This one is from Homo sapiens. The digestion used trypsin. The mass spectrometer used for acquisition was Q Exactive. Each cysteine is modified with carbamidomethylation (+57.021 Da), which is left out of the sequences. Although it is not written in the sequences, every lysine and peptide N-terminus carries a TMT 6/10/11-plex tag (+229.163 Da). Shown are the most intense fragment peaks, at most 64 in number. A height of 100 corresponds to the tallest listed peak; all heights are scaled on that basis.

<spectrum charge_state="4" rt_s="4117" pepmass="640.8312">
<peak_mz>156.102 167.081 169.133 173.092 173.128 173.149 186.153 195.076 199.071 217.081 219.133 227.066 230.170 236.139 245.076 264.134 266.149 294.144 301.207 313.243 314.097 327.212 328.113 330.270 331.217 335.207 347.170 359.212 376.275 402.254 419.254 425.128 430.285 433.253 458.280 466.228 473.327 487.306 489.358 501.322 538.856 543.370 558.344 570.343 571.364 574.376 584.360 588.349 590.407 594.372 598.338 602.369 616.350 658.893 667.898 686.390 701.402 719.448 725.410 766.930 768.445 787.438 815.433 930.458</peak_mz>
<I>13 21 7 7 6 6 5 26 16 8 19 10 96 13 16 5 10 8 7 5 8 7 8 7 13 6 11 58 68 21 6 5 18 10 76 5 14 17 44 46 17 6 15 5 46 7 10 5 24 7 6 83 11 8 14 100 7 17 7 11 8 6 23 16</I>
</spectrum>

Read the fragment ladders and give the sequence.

With a charge of 4+, the precursor at m/z 640.8312 amounts to 2559.296 Da as a neutral molecule.

y ladder from the C-terminus, baseline water + proton = 19.018:
y1 376.275: +357.257 = K(+229.16)
y2 489.358: +113.083 = L/I
y3 590.407: +101.049 = T
y4 719.448: +129.041 = E
End of the y ladder to MH+: 1840.85 = an unassigned stretch

b-ion ladder, read starting at the N-terminus, from a single proton (1.007):
b1 359.212: +358.205 = E with the terminal +229.16
b2 458.280: +99.068 = V
b3 571.364: +113.084 = L/I
b4 686.390: +115.026 = D
b5 815.433: +129.043 = E
b6 930.458: +115.025 = D

Across the two ladders, b 930.458 to the complement of y 719.448: 911.40 = an unassigned stretch

Partial sequence: EVLDED<911.40>ETLK. L is written for L/I.

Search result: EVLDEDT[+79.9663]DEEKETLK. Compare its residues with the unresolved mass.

911.40 Da is T[+79.9663]DEEK[+229.1629], whose residues add up to 911.384.
Peptide mass: 2559.281 Da (calculated).

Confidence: 90%
Labelled peaks: 217.08 [DE-CO internal], 227.07 [DE-H2O internal], 230.17 [intact tag], 245.08 [DE internal], 331.22 [a1], 359.21 [b1], 376.28 [y1], 430.29 [a2], 458.28 [b2], 487.31 [EK internal], 489.36 [y2], 538.86 [y5++], 543.37 [a3], 571.36 [b3], 590.41 [y3], 594.37 [y6-H2O++], 598.34 [EEK-H2O internal], 616.35 [EEK internal], 658.89 [y7-H2O++], 667.90 [y7++], 686.39 [b4], 719.45 [y4], 725.41 [y8++], 766.93 [y9-H3PO4++], 787.44 [a5], 815.43 [b5], 930.46 [b6]